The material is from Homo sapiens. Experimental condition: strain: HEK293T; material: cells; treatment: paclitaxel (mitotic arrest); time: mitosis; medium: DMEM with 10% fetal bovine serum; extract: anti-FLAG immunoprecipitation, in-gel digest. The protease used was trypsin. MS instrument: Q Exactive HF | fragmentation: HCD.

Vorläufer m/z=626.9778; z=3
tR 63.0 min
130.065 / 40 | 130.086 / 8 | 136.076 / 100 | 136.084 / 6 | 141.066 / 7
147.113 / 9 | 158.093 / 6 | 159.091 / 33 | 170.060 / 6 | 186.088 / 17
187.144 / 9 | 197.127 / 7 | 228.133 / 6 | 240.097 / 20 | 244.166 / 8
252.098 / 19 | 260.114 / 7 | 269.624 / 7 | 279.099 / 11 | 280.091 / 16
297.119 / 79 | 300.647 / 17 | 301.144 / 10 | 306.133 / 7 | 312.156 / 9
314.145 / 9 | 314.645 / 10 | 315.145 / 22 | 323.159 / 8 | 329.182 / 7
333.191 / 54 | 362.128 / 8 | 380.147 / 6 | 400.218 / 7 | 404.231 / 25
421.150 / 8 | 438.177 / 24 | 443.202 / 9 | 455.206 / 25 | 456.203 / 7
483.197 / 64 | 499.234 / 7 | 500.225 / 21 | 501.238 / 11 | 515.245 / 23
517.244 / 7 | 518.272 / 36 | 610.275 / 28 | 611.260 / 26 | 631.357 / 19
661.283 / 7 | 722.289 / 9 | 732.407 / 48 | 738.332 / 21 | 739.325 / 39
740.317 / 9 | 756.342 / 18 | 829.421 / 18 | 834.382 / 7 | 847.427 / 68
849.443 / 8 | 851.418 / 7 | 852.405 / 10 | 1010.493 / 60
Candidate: [Carbamidomethyl]-QQWQQLYDTLNAWK
Confidence: 0.75
Not ruled out: other [0.25]
Annotated peaks:
mz,ion
130.086,y1-NH3
136.076,immonium Y
147.113,y1
158.093,a1
159.091,immonium W
186.088,b1
228.133,int(LN)
279.099,int(YD)
297.119,b2-NH3
314.145,b2
315.145,int(QW)
329.182,int(TLN)
333.191,y2
380.147,int(YDT)
400.218,int(TLNA)
404.231,y3
443.202,int(QWQ)
483.197,b3-NH3
500.225,b3
501.238,y4-NH3
518.272,y4
610.275,b4-H2O
611.260,b4-NH3
631.357,y5
732.407,y6
738.332,b5-H2O
739.325,b5-NH3
756.342,b5
829.421,y7-H2O
847.427,y7
851.418,b6-H2O
852.405,b6-NH3
1010.493,y8